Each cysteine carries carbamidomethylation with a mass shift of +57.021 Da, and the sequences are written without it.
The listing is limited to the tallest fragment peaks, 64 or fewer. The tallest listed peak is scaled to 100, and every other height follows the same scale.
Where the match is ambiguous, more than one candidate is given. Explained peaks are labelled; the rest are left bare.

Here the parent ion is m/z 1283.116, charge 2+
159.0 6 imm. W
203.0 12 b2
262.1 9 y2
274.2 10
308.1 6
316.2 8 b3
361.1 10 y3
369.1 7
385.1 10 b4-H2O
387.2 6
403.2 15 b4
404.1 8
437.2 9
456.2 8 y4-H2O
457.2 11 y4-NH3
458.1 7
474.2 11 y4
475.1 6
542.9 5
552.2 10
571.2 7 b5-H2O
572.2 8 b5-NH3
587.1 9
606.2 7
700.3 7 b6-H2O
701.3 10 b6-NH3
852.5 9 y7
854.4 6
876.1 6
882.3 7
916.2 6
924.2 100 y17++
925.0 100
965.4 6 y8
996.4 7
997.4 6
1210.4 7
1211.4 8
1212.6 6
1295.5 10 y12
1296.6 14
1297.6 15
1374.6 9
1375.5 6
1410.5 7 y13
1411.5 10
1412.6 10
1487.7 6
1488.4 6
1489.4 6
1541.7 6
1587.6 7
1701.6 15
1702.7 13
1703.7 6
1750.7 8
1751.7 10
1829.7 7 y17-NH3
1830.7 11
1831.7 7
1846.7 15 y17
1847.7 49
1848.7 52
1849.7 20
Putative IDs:
1. AMLSWEPPLEDGGSEITNYIVDK picked at isotope +1 (uncertain, 50%)
2. AMLSWEPPLEDGGSEITN(+0.98)YIVDK (outside chance, 5%)
3. none of these (uncertain, 45%)
The extra dalton could be deamidation or an isotope peak.
Neutral mass: 2564.217 Da (M+1 peak)

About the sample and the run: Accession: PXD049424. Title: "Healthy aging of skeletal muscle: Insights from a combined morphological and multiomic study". Biological source: Homo sapiens. Experimental condition: material: skeletal muscle biopsy; clinical group: healthy (no neuromuscular disorder); extract: whole tissue protein lysate, tryptic digest. Proteins were digested with trypsin. Instrument: Orbitrap Fusion Lumos; fragmentation: HCD. Fragments were measured at unit resolution, so match them within 0.5 m/z.